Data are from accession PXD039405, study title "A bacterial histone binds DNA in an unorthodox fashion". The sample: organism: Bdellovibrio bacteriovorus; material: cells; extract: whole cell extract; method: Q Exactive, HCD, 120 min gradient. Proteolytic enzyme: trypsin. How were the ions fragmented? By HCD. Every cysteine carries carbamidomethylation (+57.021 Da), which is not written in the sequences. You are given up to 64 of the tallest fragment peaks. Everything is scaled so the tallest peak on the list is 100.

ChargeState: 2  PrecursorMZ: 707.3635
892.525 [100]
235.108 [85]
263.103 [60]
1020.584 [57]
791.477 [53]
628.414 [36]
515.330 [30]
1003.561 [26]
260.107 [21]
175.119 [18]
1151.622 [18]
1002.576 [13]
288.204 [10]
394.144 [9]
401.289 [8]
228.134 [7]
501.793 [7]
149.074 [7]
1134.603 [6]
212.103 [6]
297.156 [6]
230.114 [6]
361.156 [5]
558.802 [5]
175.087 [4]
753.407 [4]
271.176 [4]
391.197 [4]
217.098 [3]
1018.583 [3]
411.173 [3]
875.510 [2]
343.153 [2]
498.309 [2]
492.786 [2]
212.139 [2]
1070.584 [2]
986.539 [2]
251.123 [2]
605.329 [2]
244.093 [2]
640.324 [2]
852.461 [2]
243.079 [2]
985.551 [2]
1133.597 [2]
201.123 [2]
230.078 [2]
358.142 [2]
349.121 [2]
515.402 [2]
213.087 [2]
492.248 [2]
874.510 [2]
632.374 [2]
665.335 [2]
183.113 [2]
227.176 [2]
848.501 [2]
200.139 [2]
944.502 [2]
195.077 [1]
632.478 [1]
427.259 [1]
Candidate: DFMQTYINILR (confident)
Formula: C64H100N16O18S
Theoretical neutral mass: 1412.7122 Da
Protein match: YusX protein (yusX, Q6MHE7)
Position in protein: 553-563
Taxon: Bdellovibrio bacteriovorus
Measured neutral mass: 1412.712 Da
Annotated peaks: 175.119 = y1 +R, 288.204 = y2 +L, 401.289 = y3 +I, 515.330 = y4 +N, 628.414 = y5 +I, 791.477 = y6 +Y, 892.525 = y7 +T, 1020.584 = y8 +Q, 1151.622 = y9 +M, 263.103 = b2 +DF, 394.144 = b3 +M, 271.176 = y2-NH3, 498.309 = y4-NH3, 874.510 = y7-H2O, 1002.576 = y8-H2O, 1003.561 = y8-NH3, 501.793 = y8-H2O++, 1134.603 = y9-NH3, 235.108 = a2, 200.139 = internal-IN-CO, 212.103 = internal-QT-H2O, 227.176 = internal-IL, 228.134 = internal-IN, 230.114 = internal-QT, 260.107 = internal-MQ, 361.156 = internal-MQT, 391.197 = internal-YIN, 492.248 = internal-TYIN